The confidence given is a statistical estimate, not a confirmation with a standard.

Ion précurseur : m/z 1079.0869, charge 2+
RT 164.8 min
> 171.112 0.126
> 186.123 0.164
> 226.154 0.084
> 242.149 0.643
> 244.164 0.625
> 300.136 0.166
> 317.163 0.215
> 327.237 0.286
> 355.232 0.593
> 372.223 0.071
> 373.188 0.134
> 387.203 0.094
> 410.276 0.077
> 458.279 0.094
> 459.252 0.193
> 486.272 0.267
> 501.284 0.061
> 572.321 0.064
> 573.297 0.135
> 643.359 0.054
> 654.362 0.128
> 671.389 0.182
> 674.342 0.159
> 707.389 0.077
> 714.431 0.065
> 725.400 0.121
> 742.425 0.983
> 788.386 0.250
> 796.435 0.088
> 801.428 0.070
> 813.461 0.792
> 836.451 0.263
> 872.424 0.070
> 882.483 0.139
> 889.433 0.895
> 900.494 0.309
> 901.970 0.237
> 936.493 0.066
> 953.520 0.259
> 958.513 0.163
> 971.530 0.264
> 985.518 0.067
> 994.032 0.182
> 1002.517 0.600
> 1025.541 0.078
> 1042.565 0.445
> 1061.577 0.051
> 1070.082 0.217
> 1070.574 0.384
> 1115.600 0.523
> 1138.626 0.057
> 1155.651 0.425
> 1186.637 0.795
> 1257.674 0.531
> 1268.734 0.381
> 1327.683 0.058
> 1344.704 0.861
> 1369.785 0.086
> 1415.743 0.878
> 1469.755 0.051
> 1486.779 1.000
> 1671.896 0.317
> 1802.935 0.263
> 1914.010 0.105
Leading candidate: AVAIMK(cam)AASAALITNTNSQPK
Probability: 90%
Alternatives: none found
Chemical formula: C92H161N27O30S
Theoretical neutral mass: 2156.1623 Da
Backbone bonds with an ion: 18 of 20
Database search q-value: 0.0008
Precursor neutral mass: 2156.159 Da
Order not shown by the fragments: A1-V2, P20-K21
What each peak is: 1486.779 -> y15+, 742.425 -> b7+, 889.433 -> y8+, 1415.743 -> y14+, 1344.704 -> y13+, 1186.637 -> y11+, 813.461 -> b8+, 242.149 -> b3+, 244.164 -> y2+, 1002.517 -> y9+, 355.232 -> b4+, 1257.674 -> y12+, 1115.600 -> y10+, 1042.565 -> b11+, 1155.651 -> b12+, 1070.574 -> parent-NH3++, 1268.734 -> b13+, 1671.896 -> y16+, 900.494 -> b9+, 327.237 -> a4+, 486.272 -> b5+, 971.530 -> b10+, 1802.935 -> y17+, 836.451 -> y16++, 953.520 -> b10-H2O+, 788.386 -> y7+, 901.970 -> y17++, 1070.082 -> parent-H2O++, 317.163 -> internal-MK(cam), 459.252 -> y4+, 994.032 -> y19++, 671.389 -> b6+, 958.513 -> y18++, 674.342 -> y6+, 882.483 -> b9-H2O+, 573.297 -> y5+, 654.362 -> b6-NH3+, 171.112 -> b2+, 725.400 -> b7-NH3+, 1914.010 -> b19+, 458.279 -> a5+, 796.435 -> b8-NH3+, 1369.785 -> b14+, 226.154 -> y2-H2O+, 1025.541 -> b11-NH3+, 372.223 -> y3+, 985.518 -> y19-NH3++, 714.431 -> a7+, 501.284 -> internal-AIMK(cam), 1327.683 -> y13-NH3+, 1138.626 -> b12-NH3+, 1469.755 -> y15-NH3+

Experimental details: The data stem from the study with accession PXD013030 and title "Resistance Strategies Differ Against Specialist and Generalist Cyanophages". Conditions of this sample: organism: Synechococcus; treatment: cyanophage infection. The enzyme used for digestion was trypsin. The measurements used Q Exactive as the mass spectrometer and HCD for fragmentation.